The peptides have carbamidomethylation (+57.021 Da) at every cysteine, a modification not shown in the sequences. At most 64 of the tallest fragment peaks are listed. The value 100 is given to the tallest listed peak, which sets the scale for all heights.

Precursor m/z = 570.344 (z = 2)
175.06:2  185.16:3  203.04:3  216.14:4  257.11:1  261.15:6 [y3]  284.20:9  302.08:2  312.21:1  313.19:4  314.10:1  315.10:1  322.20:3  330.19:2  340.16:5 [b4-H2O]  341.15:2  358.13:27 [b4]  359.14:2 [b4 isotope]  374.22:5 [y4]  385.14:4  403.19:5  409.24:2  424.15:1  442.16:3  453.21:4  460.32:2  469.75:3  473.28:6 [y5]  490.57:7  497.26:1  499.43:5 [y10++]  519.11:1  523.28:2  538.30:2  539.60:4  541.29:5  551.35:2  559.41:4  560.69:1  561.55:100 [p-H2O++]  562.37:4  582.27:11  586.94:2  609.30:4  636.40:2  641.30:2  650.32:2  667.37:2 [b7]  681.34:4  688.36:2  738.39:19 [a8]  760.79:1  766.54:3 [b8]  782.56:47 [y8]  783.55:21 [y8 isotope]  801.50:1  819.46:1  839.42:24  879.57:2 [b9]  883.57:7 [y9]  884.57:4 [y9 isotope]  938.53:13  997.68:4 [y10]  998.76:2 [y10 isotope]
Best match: AANTPLVVLGGK
Chance of being right: 99%
Runners-up: none
PTMs: none
Elemental formula: C51H90N14O15
Calculated mass: 1138.6710 Da
Neutral mass: 1138.673 Da
Stretches of unproven order: P5-V7, G10-K12

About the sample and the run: Organism: Cutibacterium granulosum DSM 20700. Peptides were generated by digestion with trypsin. Acquired on Orbitrap Fusion Lumos with CID. Expect fragment mass errors of up to 0.5 m/z.